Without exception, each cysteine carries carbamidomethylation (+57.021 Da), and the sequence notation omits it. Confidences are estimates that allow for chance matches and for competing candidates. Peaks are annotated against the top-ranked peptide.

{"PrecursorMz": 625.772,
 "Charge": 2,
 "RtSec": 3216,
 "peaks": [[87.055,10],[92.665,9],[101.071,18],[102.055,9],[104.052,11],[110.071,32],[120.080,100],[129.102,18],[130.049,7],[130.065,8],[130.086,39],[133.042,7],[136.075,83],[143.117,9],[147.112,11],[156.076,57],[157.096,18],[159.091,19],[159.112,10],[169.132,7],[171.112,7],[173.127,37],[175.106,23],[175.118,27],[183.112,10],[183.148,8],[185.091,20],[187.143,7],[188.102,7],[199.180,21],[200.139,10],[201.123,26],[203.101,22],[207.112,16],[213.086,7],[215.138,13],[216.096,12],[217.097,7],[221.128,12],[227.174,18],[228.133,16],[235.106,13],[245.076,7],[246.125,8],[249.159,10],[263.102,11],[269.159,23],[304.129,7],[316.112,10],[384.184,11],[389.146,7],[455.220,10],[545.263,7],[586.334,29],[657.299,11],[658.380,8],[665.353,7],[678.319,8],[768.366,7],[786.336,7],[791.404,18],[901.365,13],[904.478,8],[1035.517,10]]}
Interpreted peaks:
- 156.076: y1 +H
- 269.159: y2 +L
- 384.184: y3 +D
- 455.220: y4 +A
- 657.299: y6 +AM
- 786.336: y7 +E
- 901.365: y8 +D
- 203.101: b2 +TT
- 185.091: b2-H2O
- 175.106: a2
- 316.112: int DEA
- 389.146: int AMAD
- 102.055: imm(E)
- 104.052: imm(M)
- 110.071: imm(H)
- 120.080: imm(F)
Hits:
1. TTFDEAMADLH (confidence 99%)
Modifications: none | Share of listed intensity explained: 35% | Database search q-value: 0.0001 | Protein: 14-3-3 protein sigma (SFN, P31947) | Taxon: Homo sapiens | Measured neutral mass: 1249.529 Da | Specificity: one end was not made by the enzyme

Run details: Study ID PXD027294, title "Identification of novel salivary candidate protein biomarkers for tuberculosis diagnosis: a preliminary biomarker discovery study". The sample analysed here came from Homo sapiens. Conditions of this sample: material: saliva. The digestion used trypsin. The instrument in this experiment was Q Exactive; ions were fragmented by HCD.